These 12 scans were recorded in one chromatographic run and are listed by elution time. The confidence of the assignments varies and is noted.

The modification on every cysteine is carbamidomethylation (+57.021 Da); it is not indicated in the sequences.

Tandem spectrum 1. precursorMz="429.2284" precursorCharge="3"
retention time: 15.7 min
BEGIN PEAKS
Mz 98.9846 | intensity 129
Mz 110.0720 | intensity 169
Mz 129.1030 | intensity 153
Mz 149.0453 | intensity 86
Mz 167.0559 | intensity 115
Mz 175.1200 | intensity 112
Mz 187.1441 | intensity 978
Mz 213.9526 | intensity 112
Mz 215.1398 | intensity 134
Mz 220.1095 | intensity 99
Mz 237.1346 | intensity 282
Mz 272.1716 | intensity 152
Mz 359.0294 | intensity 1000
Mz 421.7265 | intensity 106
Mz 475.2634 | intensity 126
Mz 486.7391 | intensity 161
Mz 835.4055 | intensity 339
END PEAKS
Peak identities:
ion	m/z
y1 +R	175.12
y4 +GKD	475.26
y7 +CTV	835.41
y8^2 +H	486.74
b2 +TL	215.14
a2	187.14
internal-VH	237.13
imm(H)	110.07
Peptide: TLVHCTVGKDR
How sure: 0.99
PTMs: only the fixed ones
Molecular formula: C53H92N18O17S
Precursor error: +2.0 ppm
Explained intensity: 54%
Bonds covered: 5 of 10

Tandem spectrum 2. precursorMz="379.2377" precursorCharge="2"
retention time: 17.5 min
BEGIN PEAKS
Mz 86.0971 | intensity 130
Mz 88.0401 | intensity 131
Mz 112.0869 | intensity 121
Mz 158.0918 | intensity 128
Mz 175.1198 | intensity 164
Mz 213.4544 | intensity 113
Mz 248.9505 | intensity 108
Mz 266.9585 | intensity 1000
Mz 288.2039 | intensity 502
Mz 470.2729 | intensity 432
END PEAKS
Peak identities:
ion	m/z
y1 +R	175.12
y2 +L	288.20
b6	470.27
y1-NH3	158.09
imm(L/I)	86.10
imm(R-NH3)	112.09
Peptide: GKAAAALR
How sure: 0.90
PTMs: none
Molecular formula: C32H60N12O9
Precursor error: +0.3 ppm
Explained intensity: 52%
Bonds covered: 2 of 7
From protein: Uncharacterized protein (NMQ05_04270, A0ACD4B8D7)
Protein positions: 204-211

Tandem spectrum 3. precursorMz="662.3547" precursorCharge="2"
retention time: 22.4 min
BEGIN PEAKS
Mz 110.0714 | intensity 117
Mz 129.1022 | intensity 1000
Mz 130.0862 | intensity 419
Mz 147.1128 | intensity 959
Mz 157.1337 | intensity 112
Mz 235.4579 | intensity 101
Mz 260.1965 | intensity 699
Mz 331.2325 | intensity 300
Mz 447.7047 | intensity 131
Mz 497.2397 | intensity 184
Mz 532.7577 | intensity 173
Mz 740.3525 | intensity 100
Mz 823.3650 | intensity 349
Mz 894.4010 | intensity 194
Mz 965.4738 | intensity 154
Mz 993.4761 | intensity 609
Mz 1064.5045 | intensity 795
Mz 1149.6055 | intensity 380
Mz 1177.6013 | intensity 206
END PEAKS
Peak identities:
ion	m/z
y1 +K	147.11
y2 +L	260.20
y3 +A	331.23
b7	823.37
b8 +A	894.40
b8^2	447.70
b9 +V	993.48
b9^2	497.24
b10 +A	1064.50
b10^2	532.76
b11 +L	1177.60
y1-H2O	129.10
y1-NH3	130.09
a2	157.13
a9	965.47
imm(H)	110.07
Peptide: AIHDRDDAVALK
How sure: 0.90
PTMs: none
Molecular formula: C56H94N18O19
Precursor error: +0.4 ppm
Explained intensity: 92%
Bonds covered: 5 of 11
From protein: 50S ribosomal protein L9 (rplI, A0ACD4B6M7)
Protein positions: 59-70

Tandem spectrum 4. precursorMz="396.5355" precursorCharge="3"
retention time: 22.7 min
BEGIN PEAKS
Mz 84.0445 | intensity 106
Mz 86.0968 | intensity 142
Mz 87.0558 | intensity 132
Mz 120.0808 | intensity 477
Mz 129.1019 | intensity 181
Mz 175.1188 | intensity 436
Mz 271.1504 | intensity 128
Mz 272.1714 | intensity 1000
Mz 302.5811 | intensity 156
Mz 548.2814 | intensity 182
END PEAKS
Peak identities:
ion	m/z
y1 +R	175.12
y2 +P	272.17
y4 +FE	548.28
b3 +GGR	271.15
a2	87.06
imm(E-H2O)	84.04
imm(F)	120.08
Peptide: GGRPSANFEPR
How sure: 0.90
PTMs: none
Molecular formula: C50H78N18O16
Precursor error: +0.3 ppm
Explained intensity: 84%
Bonds covered: 4 of 10

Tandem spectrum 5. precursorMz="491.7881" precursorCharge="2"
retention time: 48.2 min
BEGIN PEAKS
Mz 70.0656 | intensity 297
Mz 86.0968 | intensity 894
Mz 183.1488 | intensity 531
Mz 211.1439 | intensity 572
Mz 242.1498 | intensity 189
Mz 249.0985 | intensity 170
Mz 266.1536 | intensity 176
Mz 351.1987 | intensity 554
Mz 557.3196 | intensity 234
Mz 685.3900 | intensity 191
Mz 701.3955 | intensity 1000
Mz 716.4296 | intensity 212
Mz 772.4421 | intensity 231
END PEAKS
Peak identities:
ion	m/z
y7	701.40
y7^2	351.20
y8 +A	772.44
b2 +LP	211.14
a2	183.15
imm(P)	70.07
imm(L/I)	86.10
Peptide: LPAPLSATGR
How sure: 0.60

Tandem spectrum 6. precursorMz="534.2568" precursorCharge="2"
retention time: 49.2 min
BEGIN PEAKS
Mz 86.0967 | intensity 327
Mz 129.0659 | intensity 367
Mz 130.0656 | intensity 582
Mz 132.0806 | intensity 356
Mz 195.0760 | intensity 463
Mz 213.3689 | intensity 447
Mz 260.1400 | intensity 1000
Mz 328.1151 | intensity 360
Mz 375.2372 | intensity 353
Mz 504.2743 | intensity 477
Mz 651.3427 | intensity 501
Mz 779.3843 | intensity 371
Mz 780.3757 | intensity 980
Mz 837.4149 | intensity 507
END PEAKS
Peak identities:
ion	m/z
y3 +ISR	375.24
y4 +E	504.27
y5 +F	651.34
y7 +DA	837.41
b3-H2O	328.12
imm(L/I)	86.10
Peptide: ETDAFEISR
How sure: 0.99
PTMs: none
Molecular formula: C45H70N12O18
Precursor error: +5.6 ppm
Explained intensity: 36%
Bonds covered: 4 of 8

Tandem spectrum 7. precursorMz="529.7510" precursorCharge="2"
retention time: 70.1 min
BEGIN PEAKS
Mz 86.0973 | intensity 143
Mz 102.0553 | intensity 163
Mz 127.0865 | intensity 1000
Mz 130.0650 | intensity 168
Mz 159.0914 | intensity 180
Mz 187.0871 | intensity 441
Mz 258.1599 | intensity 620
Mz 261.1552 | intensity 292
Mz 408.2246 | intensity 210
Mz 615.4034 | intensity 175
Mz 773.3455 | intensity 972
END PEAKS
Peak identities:
ion	m/z
y3 +GGK	261.16
y4 +F	408.22
y7 +SYD	773.35
a2	258.16
imm(W)	159.09
Peptide: VWSYDFGGK
How sure: 0.90
PTMs: none
Molecular formula: C51H67N11O14
Precursor error: +0.5 ppm
Explained intensity: 52%
Bonds covered: 3 of 8

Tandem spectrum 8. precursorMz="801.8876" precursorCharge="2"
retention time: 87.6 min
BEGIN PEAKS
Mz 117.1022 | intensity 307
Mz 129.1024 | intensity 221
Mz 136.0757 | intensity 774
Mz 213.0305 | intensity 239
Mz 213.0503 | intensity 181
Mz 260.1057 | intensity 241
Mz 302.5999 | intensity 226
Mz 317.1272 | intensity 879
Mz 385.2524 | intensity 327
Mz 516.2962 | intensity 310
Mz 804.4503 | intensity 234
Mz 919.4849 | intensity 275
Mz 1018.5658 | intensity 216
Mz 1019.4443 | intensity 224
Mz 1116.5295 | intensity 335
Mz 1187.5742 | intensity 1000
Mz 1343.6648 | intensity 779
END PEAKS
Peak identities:
ion	m/z
y3 +PLR	385.25
y4 +M	516.30
y9	1116.53
y10 +A	1187.57
y12 +GV	1343.66
b2 +VC	260.11
b3 +G	317.13
Peptide: VCGVADLEQDMPLR
How sure: 0.90
PTMs: only the fixed ones
Molecular formula: C66H111N19O23S2
Precursor error: +4.0 ppm
Explained intensity: 57%
Bonds covered: 6 of 13
From protein: Non-heme iron oxygenase ferredoxin subunit (NMQ05_08070, A0ACD4BAW5)
Protein positions: 6-19

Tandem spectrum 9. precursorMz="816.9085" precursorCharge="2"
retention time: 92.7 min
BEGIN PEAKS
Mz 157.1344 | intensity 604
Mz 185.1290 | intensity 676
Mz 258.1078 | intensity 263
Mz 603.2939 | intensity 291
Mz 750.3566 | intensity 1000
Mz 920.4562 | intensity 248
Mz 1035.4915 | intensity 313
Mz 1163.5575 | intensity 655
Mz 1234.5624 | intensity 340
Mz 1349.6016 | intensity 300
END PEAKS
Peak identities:
ion	m/z
y5	603.29
y6 +F	750.36
y8 +AV	920.46
y9 +D	1035.49
y11 +GA	1163.56
y13 +DA	1349.60
b2 +AL	185.13
a2	157.13
internal-ADA	258.11
Peptide: ALVDAGADAVFPEAMR
How sure: 0.90
PTMs: none
Molecular formula: C71H113N19O23S
Precursor error: +2.9 ppm
Explained intensity: 93%
Bonds covered: 7 of 15
From protein: Methylisocitrate lyase (prpB, A0AAD3ZYM9)
Protein positions: 179-194

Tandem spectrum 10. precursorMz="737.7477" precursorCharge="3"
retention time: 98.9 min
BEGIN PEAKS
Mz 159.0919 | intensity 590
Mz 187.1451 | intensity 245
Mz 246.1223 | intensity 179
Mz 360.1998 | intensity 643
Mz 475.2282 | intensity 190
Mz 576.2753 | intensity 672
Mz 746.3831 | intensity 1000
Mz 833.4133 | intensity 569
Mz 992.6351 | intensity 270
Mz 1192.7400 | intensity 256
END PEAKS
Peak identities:
ion	m/z
y3 +QGR	360.20
y4 +D	475.23
y5 +T	576.28
y7 +GI	746.38
y8 +S	833.41
b9	992.64
b11 +LS	1192.74
a2	187.15
imm(W)	159.09
Peptide: ITVAQRPLLLSWSGITDQGR
How sure: 0.90
PTMs: none
Molecular formula: C98H163N29O29
Precursor error: +1.9 ppm
Explained intensity: 96%
Bonds covered: 7 of 19

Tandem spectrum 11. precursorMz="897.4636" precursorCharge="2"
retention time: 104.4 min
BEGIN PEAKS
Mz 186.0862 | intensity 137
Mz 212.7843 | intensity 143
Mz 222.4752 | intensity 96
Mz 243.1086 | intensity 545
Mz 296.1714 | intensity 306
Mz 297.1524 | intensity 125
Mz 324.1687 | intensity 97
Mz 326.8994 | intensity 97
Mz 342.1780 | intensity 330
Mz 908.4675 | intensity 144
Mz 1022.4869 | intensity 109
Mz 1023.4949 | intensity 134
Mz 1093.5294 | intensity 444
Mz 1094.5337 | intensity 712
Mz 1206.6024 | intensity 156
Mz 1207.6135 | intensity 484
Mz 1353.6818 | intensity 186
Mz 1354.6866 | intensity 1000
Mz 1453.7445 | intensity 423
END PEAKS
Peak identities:
ion	m/z
y9	1022.49
y10 +A	1093.53
y11 +I	1206.60
y12 +F	1353.68
b2 +AN	186.09
b3 +G	243.11
b4 +V	342.18
b4-H2O	324.17
y9 iso1	1023.49
Peptide: ANGVVFIADEVQTGFAR
How sure: 0.90
PTMs: none
Molecular formula: C80H124N22O25
Precursor error: +1.0 ppm
Explained intensity: 38%
Bonds covered: 7 of 16
From protein: 4-aminobutyrate aminotransferase (gabT, A0A4Y4B4Y3)
Protein positions: 261-277

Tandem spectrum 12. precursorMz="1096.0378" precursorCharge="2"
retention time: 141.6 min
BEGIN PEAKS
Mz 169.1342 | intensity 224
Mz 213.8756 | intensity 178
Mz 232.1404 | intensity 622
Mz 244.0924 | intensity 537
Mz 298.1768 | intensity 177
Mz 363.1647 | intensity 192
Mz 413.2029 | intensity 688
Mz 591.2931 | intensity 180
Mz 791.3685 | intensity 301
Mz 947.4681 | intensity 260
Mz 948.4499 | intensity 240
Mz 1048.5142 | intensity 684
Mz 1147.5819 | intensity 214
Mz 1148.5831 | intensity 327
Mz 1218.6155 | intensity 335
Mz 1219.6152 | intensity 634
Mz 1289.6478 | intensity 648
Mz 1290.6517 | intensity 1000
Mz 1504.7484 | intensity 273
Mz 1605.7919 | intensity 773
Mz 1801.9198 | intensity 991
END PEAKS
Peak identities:
ion	m/z
y2 +GR	232.14
y5 +MLD	591.29
y7 +AE	791.37
y9 +GV	947.47
y10 +T	1048.51
y11 +V	1147.58
y12 +A	1218.62
y13 +A	1289.65
b3 +DAG	244.09
internal-PVT	298.18
internal-PVTD	413.20
y13 iso1	1290.65
Peptide: DAGFPVTDVAAVTGVAEMLDGR
How sure: 0.90
PTMs: none
Molecular formula: C94H151N25O33S
Precursor error: -0.7 ppm
Explained intensity: 60%
Bonds covered: 9 of 21
From protein: Bifunctional phosphoribosylaminoimidazolecarboxamide formyltransferase/IMP cyclohydrolase (purH, A0ACD4B8Z2)
Protein positions: 58-79

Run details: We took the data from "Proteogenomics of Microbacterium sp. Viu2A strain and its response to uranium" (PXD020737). Source organism: Microbacterium sp. Conditions of this sample: strain: Viu2A. Proteolysis was carried out with trypsin. The mass spectrometer was Q Exactive HF.